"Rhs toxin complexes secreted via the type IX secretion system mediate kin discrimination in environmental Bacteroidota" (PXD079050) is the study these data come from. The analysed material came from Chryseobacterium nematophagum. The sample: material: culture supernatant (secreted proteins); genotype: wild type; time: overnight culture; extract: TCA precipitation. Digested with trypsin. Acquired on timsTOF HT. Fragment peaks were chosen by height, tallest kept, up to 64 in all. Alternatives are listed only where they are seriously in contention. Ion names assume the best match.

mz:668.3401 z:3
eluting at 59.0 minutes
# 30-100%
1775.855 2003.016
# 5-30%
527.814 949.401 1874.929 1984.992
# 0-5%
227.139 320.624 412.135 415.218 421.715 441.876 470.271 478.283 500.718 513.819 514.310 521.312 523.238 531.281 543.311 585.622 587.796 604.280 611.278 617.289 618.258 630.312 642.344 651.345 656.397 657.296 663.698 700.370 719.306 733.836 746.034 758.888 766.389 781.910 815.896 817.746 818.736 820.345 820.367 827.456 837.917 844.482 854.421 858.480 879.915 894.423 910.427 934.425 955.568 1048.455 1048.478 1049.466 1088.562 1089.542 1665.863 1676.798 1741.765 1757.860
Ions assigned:
2003.016 → p
1775.855 → y15
1874.929 → y16
527.814 → b10^2
949.401 → y7
700.370 → b13^2
820.345 → y6
617.289 → y10^2
656.397 → b6
837.917 → y14^2
543.311 → b5
1049.466 → y8 iso1
1048.455 → y8
1757.860 → y15-H2O
1676.798 → b15-NH3
827.456 → b8
719.306 → y5
604.280 → y4
955.568 → b9
415.218 → internal VTVD
478.283 → b9^2
879.915 → y15-NH3^2
Peptide candidates:
1) KVTVDINGKVETDMYYK (0.99)
PTMs: none
Chemical formula: C89H143N21O29S
Explained intensity: 64%
Cleavages seen: 12 of 16
Species: Chryseobacterium nematophagum
Order not fixed by the main ion series: V4-D5, M14-K17